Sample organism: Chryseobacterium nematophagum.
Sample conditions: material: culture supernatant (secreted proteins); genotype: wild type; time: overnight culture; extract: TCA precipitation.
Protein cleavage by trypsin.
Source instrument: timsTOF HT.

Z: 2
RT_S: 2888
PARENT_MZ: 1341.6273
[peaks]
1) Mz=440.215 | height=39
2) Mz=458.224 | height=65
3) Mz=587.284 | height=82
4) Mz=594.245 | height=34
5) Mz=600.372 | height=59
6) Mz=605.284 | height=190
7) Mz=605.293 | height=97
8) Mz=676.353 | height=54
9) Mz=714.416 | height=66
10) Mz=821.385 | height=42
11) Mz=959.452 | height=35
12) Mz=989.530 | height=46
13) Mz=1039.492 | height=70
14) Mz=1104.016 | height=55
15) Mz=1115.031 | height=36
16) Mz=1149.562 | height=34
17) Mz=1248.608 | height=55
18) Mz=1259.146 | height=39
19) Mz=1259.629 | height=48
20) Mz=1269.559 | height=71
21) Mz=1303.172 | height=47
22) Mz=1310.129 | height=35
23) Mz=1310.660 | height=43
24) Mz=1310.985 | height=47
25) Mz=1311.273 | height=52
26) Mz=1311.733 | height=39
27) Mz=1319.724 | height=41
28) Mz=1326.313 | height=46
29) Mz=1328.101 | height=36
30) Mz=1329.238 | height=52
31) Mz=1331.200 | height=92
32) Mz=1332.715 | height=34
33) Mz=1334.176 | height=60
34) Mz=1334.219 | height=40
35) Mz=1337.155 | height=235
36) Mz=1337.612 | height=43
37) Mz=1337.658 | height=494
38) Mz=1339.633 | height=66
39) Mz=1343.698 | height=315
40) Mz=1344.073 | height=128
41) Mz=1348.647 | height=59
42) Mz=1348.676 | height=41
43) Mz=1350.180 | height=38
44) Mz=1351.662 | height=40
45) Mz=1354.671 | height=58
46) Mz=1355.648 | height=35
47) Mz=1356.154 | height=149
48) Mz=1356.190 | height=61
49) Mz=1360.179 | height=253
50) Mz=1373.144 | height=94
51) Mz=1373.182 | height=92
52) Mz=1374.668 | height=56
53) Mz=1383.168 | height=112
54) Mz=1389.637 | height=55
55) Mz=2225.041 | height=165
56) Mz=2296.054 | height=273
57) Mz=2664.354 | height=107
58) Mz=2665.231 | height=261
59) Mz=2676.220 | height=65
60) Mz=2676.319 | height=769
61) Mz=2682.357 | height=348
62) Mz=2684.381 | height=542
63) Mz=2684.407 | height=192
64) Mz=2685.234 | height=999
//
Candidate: GESIAFPYDTNSM[+15.9949]QFTYNGSPLVK (90%)
Theoretical neutral mass: 2681.2319 Da
Matched intensity: 13%
Bond coverage: 6 of 23
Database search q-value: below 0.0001
From protein: Thiol-activated cytolysin (D1632_04095, A0A3M7LHV7)
Location: 425-448
Taxon: Chryseobacterium nematophagum
Order not fixed by the main ion series: G1-E2, S3-I4, P7-Y17, G19-K24
Annotation: 600.372 is y6, 714.416 is y7, 1039.492 is y18^2, 2225.041 is y19, 2296.054 is y20, 1248.608 is y22^2, 458.224 is b5, 605.293 is b6, 1104.016 is y19-H2O^2, 440.215 is b5-H2O, 587.284 is b6-H2O